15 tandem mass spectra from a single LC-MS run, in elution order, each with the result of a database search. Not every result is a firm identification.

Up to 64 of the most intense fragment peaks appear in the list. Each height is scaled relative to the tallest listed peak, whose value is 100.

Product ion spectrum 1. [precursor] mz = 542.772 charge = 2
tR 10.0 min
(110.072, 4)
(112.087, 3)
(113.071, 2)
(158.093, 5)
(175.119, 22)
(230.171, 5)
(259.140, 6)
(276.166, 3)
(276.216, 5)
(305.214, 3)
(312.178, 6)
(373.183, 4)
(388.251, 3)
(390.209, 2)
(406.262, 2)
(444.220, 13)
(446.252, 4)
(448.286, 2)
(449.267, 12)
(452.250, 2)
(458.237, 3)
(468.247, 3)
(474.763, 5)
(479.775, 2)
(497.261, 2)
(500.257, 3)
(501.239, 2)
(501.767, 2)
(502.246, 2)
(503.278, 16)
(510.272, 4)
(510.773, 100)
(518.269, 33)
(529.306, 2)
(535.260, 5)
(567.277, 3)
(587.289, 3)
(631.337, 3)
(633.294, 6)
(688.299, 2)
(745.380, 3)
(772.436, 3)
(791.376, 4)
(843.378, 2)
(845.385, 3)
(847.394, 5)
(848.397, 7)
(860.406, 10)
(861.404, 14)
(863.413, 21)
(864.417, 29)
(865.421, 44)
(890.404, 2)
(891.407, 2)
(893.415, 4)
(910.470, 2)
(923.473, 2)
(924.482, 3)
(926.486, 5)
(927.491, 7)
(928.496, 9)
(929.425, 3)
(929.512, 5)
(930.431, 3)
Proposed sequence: (+304.21)-M(+15.99)DAGNTR (0.55) or (+304.21)-M(+15.99)ADGNTR (0.05)
The order of two neighbouring residues is in doubt.
Observed mass: 1083.529 Da
Peak assignments (first sequence): 510.773 [prec-CH4SO++] | 518.269 [y5] | 175.119 [y1] | 503.278 [b2-CH4SO] | 633.294 [y6] | 259.140 [y2-NH3] | 158.093 [y1-NH3] | 791.376 [b5-H2O] | 373.183 [y3-NH3] | 112.087 [imm(R-NH3)] | 631.337 [b4-CH4SO] | 745.380 [b5-CH4SO] | 567.277 [b2] | 276.166 [y2] | 500.257 [y5-H2O] | 305.214 [cleaved tag] | 501.239 [y5-NH3] | 452.250 [b1] | 390.209 [y3]

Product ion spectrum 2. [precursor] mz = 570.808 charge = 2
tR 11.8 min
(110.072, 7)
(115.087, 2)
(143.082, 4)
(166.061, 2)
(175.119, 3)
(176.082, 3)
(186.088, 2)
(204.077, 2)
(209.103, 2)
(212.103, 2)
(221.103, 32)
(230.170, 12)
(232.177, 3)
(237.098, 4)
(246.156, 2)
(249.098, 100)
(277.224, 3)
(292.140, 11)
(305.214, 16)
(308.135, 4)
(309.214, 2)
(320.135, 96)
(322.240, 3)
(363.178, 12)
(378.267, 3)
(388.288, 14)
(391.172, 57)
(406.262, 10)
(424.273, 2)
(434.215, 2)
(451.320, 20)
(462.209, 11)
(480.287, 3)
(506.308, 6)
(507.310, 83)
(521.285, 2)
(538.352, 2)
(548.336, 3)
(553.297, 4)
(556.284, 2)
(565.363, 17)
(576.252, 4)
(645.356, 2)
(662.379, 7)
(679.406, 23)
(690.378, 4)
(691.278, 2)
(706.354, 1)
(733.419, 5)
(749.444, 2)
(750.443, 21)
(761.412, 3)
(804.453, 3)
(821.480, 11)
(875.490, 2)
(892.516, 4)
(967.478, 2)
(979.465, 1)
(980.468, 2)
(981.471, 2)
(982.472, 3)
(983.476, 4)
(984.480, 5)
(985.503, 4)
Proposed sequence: no peptide assigned
Observed mass: 1139.601 Da

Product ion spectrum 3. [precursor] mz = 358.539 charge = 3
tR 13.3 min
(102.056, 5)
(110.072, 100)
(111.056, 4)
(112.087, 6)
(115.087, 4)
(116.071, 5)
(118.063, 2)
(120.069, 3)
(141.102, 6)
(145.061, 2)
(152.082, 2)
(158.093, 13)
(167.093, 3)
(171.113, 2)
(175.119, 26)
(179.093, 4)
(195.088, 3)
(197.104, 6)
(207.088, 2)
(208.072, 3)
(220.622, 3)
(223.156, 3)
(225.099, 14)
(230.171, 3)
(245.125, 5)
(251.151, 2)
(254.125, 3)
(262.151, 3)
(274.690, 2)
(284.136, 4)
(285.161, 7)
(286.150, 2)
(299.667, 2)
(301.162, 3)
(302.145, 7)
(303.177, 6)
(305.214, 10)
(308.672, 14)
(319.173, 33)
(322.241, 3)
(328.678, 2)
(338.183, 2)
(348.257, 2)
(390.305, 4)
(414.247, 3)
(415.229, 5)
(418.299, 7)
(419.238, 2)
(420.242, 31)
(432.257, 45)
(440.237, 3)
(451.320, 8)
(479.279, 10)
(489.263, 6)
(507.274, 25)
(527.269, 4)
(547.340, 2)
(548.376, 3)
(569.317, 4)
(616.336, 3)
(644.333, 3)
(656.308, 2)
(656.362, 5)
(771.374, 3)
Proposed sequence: none found
Observed mass: 1072.595 Da

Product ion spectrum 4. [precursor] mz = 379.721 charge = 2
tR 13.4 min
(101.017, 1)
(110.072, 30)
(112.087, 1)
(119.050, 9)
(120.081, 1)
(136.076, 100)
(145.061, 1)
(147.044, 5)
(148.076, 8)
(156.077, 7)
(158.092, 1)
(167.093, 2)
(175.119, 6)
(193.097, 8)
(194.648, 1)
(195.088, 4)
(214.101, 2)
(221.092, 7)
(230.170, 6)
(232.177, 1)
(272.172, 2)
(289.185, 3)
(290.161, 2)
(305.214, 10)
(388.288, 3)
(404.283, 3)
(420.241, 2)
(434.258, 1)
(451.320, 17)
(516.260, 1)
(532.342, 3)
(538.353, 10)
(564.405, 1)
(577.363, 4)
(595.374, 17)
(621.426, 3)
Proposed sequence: no peptide assigned
Observed mass: 757.427 Da

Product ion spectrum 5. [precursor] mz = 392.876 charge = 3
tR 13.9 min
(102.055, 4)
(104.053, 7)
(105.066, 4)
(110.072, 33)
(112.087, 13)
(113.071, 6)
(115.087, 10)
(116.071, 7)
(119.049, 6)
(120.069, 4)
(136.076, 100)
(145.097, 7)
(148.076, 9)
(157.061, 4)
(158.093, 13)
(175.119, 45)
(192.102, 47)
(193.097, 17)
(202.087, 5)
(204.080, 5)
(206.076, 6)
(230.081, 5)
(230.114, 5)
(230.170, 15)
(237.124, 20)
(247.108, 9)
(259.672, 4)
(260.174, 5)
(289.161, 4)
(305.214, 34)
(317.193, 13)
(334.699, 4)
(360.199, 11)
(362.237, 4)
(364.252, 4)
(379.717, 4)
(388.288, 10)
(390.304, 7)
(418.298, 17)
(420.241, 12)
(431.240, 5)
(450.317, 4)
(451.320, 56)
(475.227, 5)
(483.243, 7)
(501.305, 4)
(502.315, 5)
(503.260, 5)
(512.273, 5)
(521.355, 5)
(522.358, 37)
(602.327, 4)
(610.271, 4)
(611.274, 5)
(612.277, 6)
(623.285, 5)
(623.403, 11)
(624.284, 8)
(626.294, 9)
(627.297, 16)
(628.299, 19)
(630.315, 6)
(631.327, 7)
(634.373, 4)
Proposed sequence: (+304.21)-IM(+15.99)EGNHR (0.50)
Observed mass: 1175.606 Da
Peak assignments: 175.119 [y1] | 305.214 [cleaved tag] | 110.072 [imm(H)] | 418.298 [b1] | 158.093 [y1-NH3] | 112.087 [imm(R-NH3)] | 390.304 [a1] | 483.243 [y4] | 104.053 [imm(M)] | 612.277 [y5] | 102.055 [imm(E)]

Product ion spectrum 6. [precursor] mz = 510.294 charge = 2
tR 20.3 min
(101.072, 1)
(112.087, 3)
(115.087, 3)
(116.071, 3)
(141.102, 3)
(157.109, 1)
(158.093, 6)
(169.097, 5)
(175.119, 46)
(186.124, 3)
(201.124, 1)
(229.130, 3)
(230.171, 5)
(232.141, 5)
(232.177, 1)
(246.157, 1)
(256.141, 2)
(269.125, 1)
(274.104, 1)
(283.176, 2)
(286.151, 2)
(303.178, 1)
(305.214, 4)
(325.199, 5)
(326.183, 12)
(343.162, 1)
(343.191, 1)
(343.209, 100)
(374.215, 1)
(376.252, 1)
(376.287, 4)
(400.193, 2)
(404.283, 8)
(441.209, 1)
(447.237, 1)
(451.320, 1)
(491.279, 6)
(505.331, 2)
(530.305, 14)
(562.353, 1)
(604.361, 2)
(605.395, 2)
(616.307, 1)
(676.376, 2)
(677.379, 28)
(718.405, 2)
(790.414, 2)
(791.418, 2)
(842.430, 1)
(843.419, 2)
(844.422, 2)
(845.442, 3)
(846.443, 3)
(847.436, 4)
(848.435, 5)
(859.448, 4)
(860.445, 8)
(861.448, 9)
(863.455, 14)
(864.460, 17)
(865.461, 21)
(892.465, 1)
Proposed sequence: (+304.21)-VTGDPAR (0.85)
Molecular formula: C37[13C]7H75N11[15N]2O14; Observed mass: 1018.573 Da
Peak assignments: 343.209 [y3] | 175.119 [y1] | 677.379 [b4] | 326.183 [y3-NH3] | 404.283 [b1] | 158.093 [y1-NH3] | 325.199 [y3-H2O] | 169.097 [PA internal] | 305.214 [cleaved tag] | 376.287 [a1] | 112.087 [imm(R-NH3)] | 229.130 [y2-NH3] | 141.102 [PA-CO internal] | 505.331 [b2] | 562.353 [b3] | 246.157 [y2] | 157.109 [y1-H2O] | 616.307 [y6] | 441.209 [y4-NH3] | 274.104 [TGD internal]

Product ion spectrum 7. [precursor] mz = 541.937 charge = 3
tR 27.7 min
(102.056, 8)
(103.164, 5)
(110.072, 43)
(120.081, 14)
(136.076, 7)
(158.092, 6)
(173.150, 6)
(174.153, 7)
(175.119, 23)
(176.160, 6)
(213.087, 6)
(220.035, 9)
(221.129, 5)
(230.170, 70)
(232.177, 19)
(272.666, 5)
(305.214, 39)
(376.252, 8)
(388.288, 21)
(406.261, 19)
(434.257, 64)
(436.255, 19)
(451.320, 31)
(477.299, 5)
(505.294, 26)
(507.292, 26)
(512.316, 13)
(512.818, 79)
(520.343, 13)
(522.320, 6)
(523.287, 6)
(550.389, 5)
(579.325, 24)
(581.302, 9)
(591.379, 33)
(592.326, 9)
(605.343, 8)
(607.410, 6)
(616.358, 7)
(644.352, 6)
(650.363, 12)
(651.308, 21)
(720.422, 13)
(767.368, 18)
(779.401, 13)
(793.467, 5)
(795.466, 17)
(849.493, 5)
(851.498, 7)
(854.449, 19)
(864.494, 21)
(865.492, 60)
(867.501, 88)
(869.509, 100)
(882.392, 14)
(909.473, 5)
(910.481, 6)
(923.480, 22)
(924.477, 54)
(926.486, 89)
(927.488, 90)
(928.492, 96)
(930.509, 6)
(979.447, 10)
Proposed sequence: unidentified
Observed mass: 1622.789 Da
Seems to contain ions of: (+304.21)-MAHPDGEYATAR [z=3] - 175.119 [y1] | 507.292 [b2] | 581.302 [y5] | 644.352 [b3] | 767.368 [y7] | 882.392 [y8] | 979.447 [y9]

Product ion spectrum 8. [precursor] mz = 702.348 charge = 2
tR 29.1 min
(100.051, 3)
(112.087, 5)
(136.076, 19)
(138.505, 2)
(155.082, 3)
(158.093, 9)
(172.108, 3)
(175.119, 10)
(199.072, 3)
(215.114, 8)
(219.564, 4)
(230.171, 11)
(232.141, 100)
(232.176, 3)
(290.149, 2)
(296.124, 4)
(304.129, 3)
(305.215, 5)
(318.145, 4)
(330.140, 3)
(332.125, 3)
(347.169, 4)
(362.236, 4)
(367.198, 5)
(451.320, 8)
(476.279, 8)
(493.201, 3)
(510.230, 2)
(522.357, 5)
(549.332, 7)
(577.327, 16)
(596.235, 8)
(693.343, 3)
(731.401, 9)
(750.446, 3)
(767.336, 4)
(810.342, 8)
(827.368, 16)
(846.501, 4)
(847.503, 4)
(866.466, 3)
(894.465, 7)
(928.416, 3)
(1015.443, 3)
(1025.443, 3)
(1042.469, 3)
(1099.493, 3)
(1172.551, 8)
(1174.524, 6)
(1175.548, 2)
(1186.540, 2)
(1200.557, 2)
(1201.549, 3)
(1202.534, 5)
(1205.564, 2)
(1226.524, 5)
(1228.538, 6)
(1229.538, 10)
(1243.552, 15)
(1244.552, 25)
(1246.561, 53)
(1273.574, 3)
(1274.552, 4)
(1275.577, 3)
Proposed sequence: (+304.21)-NGHRQC(+57.02)DGR (0.40) or (+304.21)-GNHRQC(+57.02)DGR (0.05)
The order of two neighbouring residues is in doubt.
Observed mass: 1402.681 Da
Peak assignments (first sequence): 232.141 [y2] | 175.119 [y1] | 158.093 [y1-NH3] | 1172.551 [b7] | 476.279 [b2] | 215.114 [y2-NH3] | 305.215 [cleaved tag] | 112.087 [imm(R-NH3)] | 347.169 [y3] | 330.140 [y3-NH3] | 928.416 [y7] | 693.343 [prec-H2O++]

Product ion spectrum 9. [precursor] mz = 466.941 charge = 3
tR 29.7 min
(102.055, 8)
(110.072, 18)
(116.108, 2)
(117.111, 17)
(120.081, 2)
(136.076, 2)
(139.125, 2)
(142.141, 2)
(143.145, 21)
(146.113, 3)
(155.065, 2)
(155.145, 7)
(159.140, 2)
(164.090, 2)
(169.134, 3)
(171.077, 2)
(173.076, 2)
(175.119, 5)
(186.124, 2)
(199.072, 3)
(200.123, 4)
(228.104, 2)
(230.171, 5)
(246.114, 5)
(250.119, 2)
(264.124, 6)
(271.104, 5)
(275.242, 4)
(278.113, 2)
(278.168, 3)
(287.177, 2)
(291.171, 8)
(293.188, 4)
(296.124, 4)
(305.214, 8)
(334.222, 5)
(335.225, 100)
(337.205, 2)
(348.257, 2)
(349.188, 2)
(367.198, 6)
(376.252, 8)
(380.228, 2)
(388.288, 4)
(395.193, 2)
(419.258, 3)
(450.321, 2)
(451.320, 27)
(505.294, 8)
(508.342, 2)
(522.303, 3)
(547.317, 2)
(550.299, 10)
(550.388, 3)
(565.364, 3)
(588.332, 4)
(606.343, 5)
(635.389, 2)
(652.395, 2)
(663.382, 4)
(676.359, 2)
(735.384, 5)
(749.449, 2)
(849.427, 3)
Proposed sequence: (+304.21)-AETENVK(+304.21) (0.90)
Molecular formula: C48[13C]14H105N11[15N]4O20; Observed mass: 1397.801 Da
Peak assignments: 451.320 [y1] | 376.252 [b1] | 305.214 [cleaved tag] | 102.055 [imm(E)] | 505.294 [b2] | 735.384 [b4] | 606.343 [b3] | 588.332 [b3-H2O] | 849.427 [b5] | 550.388 [y2] | 348.257 [a1]

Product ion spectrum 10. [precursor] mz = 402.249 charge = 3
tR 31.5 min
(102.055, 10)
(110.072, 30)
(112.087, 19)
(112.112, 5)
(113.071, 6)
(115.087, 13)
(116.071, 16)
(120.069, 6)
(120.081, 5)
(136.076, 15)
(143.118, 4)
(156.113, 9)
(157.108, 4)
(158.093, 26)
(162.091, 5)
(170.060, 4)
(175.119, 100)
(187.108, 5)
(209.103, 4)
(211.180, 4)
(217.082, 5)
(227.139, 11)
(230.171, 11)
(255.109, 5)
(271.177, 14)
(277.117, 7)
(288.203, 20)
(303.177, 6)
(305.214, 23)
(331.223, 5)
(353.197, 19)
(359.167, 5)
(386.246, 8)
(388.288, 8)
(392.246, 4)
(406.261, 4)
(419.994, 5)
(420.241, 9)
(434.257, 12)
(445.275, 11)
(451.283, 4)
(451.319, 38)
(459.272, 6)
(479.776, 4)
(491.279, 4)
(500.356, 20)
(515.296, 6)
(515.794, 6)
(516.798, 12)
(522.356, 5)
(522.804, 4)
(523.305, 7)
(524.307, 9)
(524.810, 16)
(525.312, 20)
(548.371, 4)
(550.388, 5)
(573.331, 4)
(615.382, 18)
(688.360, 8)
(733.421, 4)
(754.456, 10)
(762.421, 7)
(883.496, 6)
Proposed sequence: (+304.21)-ERDVILR (0.85)
Molecular formula: C46[13C]7H94N14[15N]2O15; Observed mass: 1203.725 Da
Peak assignments: 175.119 [y1] | 158.093 [y1-NH3] | 305.214 [cleaved tag] | 288.203 [y2] | 500.356 [y4] | 353.197 [b3++] | 112.087 [imm(R-NH3)] | 615.382 [y5] | 271.177 [y2-NH3] | 434.257 [b1] | 754.456 [y6-NH3] | 102.055 [imm(E)] | 688.360 [b3-NH3] | 386.246 [y6++] | 459.272 [b5++] | 406.261 [a1] | 157.108 [y1-H2O] | 573.331 [b2-NH3]

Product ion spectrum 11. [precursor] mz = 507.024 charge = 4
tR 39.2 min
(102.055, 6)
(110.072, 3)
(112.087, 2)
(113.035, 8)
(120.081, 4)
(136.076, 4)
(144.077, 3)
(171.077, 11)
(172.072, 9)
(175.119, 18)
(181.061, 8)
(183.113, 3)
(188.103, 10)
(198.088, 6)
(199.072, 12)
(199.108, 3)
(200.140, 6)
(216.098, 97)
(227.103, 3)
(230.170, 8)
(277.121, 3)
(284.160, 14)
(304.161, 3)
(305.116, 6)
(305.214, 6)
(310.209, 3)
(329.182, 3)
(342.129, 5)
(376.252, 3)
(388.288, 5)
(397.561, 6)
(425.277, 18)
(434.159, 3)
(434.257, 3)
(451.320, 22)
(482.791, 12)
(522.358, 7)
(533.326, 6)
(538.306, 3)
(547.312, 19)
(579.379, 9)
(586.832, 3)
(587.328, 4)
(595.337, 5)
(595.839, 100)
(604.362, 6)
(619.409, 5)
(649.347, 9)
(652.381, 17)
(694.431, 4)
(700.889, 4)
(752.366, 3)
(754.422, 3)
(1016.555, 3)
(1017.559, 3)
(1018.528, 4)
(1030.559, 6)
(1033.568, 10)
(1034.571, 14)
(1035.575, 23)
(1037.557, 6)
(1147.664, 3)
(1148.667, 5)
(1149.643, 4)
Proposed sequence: unknown
Observed mass: 2024.067 Da

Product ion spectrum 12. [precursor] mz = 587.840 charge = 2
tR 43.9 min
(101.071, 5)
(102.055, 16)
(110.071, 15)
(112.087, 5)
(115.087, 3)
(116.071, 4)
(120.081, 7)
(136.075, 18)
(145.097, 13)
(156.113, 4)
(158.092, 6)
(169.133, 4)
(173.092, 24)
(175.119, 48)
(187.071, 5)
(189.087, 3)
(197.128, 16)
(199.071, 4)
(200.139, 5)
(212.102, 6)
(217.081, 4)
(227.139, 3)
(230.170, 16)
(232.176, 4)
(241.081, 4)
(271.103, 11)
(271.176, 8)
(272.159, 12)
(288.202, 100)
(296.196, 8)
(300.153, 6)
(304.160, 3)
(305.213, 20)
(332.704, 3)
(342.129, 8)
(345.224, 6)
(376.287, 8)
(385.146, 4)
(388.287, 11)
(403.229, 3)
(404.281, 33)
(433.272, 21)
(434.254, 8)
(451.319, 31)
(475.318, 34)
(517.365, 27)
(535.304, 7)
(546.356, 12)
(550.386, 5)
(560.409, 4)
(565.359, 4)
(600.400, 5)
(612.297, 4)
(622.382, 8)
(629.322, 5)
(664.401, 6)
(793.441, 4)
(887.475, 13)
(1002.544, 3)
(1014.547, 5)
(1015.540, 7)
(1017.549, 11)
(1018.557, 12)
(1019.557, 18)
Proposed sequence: (+304.21)-QLPEDIR (0.80)
Observed mass: 1173.665 Da
Peak assignments: 288.202 [y2] | 175.119 [y1] | 433.272 [b1] | 305.213 [cleaved tag] | 102.055 [imm(E)] | 887.475 [b5] | 546.356 [b2] | 271.176 [y2-NH3] | 342.129 [PED internal] | 158.092 [y1-NH3] | 629.322 [y5] | 112.087 [imm(R-NH3)] | 101.071 [imm(Q)] | 612.297 [y5-NH3] | 403.229 [y3]

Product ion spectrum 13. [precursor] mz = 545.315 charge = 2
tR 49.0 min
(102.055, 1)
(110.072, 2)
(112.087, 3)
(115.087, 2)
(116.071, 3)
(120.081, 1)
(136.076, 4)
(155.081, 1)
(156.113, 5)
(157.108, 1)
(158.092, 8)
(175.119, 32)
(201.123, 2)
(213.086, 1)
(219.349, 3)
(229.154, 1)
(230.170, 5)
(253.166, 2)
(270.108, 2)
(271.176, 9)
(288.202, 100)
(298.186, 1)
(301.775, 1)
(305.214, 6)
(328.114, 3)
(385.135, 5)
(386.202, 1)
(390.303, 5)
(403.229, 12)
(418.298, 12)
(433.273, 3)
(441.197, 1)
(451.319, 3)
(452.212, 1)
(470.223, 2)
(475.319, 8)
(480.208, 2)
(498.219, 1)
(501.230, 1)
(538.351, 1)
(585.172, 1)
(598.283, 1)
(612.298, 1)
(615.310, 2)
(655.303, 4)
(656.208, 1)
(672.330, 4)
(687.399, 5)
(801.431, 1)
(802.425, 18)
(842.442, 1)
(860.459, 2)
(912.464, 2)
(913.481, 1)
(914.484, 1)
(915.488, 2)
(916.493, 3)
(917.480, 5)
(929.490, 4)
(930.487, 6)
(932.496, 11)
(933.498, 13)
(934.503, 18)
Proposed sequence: (+304.21)-LGPDDLR (0.55)
Observed mass: 1088.615 Da
Peak assignments: 288.202 [y2] | 175.119 [y1] | 802.425 [b5] | 403.229 [y3] | 418.298 [b1] | 271.176 [y2-NH3] | 158.092 [y1-NH3] | 475.319 [b2] | 305.214 [cleaved tag] | 687.399 [b4] | 390.303 [a1] | 385.135 [GPDD internal] | 672.330 [y6] | 655.303 [y6-NH3] | 112.087 [imm(R-NH3)] | 328.114 [PDD internal] | 270.108 [GPD internal] | 615.310 [y5] | 386.202 [y3-NH3] | 213.086 [PD internal] | 598.283 [y5-NH3] | 155.081 [GP internal] | 441.197 [PDDL internal] | 501.230 [y4-NH3] | 157.108 [y1-H2O]

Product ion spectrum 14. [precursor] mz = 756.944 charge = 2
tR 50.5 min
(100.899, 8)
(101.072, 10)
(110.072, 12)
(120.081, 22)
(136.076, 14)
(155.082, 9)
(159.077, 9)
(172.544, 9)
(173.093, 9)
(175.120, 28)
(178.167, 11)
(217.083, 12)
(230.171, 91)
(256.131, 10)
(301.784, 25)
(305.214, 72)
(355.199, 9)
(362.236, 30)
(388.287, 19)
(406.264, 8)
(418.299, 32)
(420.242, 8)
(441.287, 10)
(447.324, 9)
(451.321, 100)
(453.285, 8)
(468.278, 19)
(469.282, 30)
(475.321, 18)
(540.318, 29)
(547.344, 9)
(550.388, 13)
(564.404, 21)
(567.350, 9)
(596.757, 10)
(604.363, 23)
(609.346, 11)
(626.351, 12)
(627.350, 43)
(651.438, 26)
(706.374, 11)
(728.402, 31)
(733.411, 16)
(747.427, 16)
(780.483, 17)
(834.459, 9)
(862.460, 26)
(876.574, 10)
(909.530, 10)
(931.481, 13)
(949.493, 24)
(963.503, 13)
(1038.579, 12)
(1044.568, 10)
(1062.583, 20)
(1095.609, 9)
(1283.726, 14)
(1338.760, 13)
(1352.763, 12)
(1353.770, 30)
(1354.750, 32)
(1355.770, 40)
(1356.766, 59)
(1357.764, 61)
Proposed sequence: (+304.21)-GIEEESLK(+304.21) (0.98)
Molecular formula: C54[13C]14H115N11[15N]4O22; Observed mass: 1511.873 Da
Peak assignments: 451.321 [y1] | 305.214 [cleaved tag] | 362.236 [b1] | 862.460 [b5] | 651.438 [y3] | 949.493 [b6] | 604.363 [b3] | 564.404 [y2] | 1062.583 [b7] | 475.321 [b2] | 780.483 [y4] | 733.411 [b4] | 931.481 [b6-H2O] | 1038.579 [y6] | 1044.568 [b7-H2O] | 909.530 [y5] | 834.459 [a5] | 447.324 [a2]

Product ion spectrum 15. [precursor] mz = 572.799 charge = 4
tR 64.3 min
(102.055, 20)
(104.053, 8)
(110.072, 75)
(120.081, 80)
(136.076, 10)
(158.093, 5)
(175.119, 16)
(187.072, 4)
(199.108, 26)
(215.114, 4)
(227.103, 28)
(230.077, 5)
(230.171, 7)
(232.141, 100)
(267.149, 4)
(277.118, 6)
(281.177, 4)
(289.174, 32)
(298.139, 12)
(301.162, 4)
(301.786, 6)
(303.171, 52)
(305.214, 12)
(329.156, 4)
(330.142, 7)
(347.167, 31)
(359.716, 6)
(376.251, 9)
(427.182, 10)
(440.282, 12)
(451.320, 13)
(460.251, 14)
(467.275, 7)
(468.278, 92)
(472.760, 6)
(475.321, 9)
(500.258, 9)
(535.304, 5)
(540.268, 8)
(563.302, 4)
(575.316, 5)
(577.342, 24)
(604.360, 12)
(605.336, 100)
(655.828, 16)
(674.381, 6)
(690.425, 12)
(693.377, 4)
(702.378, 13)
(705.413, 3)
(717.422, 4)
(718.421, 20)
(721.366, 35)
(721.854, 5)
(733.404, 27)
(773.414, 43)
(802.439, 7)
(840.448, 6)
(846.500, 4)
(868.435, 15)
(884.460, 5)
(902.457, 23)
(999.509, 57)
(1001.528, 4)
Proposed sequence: (+304.21)-AVEELMGESDDAK(+304.21)ER isolated at M+1 (0.50) or (+304.21)-AVEELM(+15.99)GDSNDAK(+304.21)ER (0.15)
Another sequence also explains some of the peaks.
Observed mass: 2287.167 Da (M+1 peak)
Peak assignments (first sequence): 733.404 [b4] | 102.055 [imm(E)] | 655.828 [y9++] | 175.119 [y1] | 305.214 [cleaved tag] | 604.360 [b3] | 475.321 [b2] | 376.251 [b1] | 104.053 [imm(M)] | 158.093 [y1-NH3] | 705.413 [a4]

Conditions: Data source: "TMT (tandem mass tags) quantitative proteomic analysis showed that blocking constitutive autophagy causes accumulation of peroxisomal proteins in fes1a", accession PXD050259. The analysed material came from Arabidopsis thaliana. The study asks how autophagy contributes to acquired thermotolerance in Arabidopsis lacking the HSP70 co-chaperone FES1a. atg7 and atg7 fes1a seedlings were heat-acclimated, exposed to lethal heat stress and allowed to recover for 24 h, with unstressed seedlings as controls, in three biological replicates. Proteomes were compared by TMT quantitative proteomics. Experimental condition: material: seedlings; medium: MS solid medium. The proteins had been digested by trypsin. Instrument used: Q Exactive HF. Fragmentation used: HCD.